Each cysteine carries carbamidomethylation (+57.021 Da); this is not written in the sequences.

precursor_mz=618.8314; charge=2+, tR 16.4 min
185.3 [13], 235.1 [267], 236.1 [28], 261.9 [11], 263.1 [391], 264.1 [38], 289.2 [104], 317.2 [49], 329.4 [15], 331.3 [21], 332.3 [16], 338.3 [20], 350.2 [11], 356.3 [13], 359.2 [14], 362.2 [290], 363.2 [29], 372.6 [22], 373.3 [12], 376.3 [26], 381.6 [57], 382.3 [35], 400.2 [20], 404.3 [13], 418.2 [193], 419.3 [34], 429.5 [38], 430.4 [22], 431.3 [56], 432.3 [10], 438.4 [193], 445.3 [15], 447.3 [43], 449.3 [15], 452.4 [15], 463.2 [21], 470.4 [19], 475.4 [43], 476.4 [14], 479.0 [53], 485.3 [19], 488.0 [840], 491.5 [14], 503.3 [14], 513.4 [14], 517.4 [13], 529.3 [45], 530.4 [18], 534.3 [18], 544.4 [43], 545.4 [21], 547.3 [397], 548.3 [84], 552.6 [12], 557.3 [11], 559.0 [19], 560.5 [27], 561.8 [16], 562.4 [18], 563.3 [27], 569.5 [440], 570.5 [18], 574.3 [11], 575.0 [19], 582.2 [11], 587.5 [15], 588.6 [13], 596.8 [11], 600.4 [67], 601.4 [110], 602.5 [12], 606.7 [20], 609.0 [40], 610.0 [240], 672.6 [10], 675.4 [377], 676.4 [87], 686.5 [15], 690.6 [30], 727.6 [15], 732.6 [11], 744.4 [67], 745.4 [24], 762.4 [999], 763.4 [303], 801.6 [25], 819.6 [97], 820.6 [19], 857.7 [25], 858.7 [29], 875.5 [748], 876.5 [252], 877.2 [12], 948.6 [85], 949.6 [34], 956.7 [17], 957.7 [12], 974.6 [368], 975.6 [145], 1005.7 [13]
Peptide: VYVLSKEEGGR
Probability correct: 0.99
Calculated monoisotopic mass: 1235.6510 Da
Error: -2.2 ppm
Cleavages seen: 8 of 10
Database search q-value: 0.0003
Order not shown by the fragments: G9-R11
Ions assigned: 289.2 = y3; 418.2 = y4; 547.3 = y5; 675.4 = y6; 762.4 = y7; 875.5 = y8; 438.4 = y8 2+; 974.6 = y9; 488.0 = y9 2+; 569.5 = y10 2+; 263.1 = b2; 362.2 = b3; 475.4 = b4; 690.6 = b6; 819.6 = b7; 948.6 = b8; 529.3 = y5-H2O; 744.4 = y7-H2O; 544.4 = b5-H2O; 801.6 = b7-H2O; 235.1 = a2; 447.3 = a4; 610.0 = parent-H2O 2+; 363.2 = b3 isotope; 419.3 = y4 isotope; 476.4 = b4 isotope; 530.4 = y5-H2O isotope; 548.3 = y5 isotope; 676.4 = y6 isotope; 763.4 = y7 isotope; 820.6 = b7 isotope; 876.5 = y8 isotope; 949.6 = b8 isotope; 975.6 = y9 isotope

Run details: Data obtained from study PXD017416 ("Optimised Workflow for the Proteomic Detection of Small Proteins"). Taxon: Bacillus subtilis subsp. subtilis str. 168. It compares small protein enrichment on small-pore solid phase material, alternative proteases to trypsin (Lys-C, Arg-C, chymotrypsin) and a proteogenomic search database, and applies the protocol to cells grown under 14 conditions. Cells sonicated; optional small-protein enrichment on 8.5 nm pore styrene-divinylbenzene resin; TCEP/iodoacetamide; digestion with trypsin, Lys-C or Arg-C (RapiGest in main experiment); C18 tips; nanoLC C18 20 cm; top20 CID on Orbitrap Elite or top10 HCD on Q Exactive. The sample: strain: 168 trp+; material: cells (intracellular proteins); extract: Arg-C digest; method: LTQ Orbitrap Elite, CID. The proteins were cleaved with trypsin. Peptide fragmentation: CID. Fragments were measured at unit resolution, so match them within 0.5 m/z.